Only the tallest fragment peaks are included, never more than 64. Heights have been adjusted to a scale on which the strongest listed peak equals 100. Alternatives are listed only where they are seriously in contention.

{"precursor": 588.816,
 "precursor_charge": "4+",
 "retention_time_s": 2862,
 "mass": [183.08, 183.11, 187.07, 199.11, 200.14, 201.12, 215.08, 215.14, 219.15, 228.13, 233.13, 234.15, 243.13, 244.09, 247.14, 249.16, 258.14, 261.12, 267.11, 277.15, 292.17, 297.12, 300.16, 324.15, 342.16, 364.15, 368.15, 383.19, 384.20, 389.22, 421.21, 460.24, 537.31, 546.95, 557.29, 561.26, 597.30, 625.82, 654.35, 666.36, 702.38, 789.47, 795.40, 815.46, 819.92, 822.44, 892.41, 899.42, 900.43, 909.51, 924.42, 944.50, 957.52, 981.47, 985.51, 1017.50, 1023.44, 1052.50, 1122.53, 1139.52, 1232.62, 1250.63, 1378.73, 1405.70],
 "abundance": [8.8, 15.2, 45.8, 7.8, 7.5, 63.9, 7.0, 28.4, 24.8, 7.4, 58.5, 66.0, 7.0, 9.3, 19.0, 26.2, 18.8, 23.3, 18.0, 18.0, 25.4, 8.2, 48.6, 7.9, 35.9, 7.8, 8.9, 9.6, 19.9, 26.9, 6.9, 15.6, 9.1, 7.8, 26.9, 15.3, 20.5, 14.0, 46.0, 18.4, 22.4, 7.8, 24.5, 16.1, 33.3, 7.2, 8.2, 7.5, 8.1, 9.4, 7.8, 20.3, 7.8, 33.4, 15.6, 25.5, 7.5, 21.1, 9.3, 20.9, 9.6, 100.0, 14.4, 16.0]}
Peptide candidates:
- LSLGELTPYKPEDRVPPPESK [90%]
Modified residues: none
Molecular formula: C106H170N26O34
Cleavages seen: 9 of 20
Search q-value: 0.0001
Protein match: FACT complex subunit (LMXM_08_29_0020, E9AM77)
Measured neutral mass: 2351.235 Da
Order not fixed by the main ion series: L1-S2, L3-T7, P8-Y9, P11-D13, R14-V15, P18-E19, S20-K21
Peak identities: 1250.63 = y11, 234.15 = y2, 201.12 = b2, 300.16 = internal-LGE, 654.35 = y6, 819.92 = y14^2, 389.22 = internal-PYK, 557.29 = y5, 292.17 = internal-PPP, 597.30 = internal-PEDRV, 258.14 = internal-SLG, 460.24 = y4, 183.11 = b2-H2O, 1378.73 = y12, 625.82 = y11^2, 1232.62 = y11-H2O, 909.51 = y8, 546.95 = y14^3, 421.21 = internal-PPPE

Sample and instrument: Material from Leishmania mexicana MHOM/GT/2001/U1103 was analysed. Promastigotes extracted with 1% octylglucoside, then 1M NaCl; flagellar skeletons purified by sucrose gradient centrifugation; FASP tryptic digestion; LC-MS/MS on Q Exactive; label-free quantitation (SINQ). Sample conditions: strain: MHOM/GT/2001/U1103 Cas9 T7; material: flagellar skeletons (axonemes) of promastigotes; genotype: parental (Cas9 T7); extract: detergent- and salt-insoluble flagellar skeleton fraction. Peptides were produced with trypsin as the protease. The measurements used Q Exactive as the mass spectrometer and HCD for fragmentation.